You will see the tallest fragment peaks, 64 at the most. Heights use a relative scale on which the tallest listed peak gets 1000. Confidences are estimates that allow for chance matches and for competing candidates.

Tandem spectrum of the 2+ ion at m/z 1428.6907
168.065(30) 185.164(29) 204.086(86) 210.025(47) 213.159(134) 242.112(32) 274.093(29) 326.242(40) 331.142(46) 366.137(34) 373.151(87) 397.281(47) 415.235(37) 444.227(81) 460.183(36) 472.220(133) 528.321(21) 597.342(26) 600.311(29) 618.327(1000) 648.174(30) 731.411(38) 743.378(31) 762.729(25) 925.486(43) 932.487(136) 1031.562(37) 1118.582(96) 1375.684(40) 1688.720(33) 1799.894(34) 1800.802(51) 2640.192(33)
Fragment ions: 618.33 y6, 731.41 y7, 932.49 y9, 1031.56 y10, 1118.58 y11, 600.31 y6-H2O, 185.16 int. VL-CO, 213.16 int. VL, 242.11 int. PGS, 326.24 int. VLI, 331.14 int. AMQ, 373.15 int. PGSM, 397.28 int. VLIA, 444.23 int. IAMQ, 460.18 int. AMQE, 472.22 int. PGSMV
Ranked matches: {"AFVLIAMQEASSMC(cam)AQSVNSLPGSMVK": "about even, 60%"}
Observed mass: 2855.367 Da

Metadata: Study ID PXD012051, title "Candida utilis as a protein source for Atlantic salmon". This sample is of Salmo salar origin. Proteins were proteolysed with trypsin. Instrument | Q Exactive.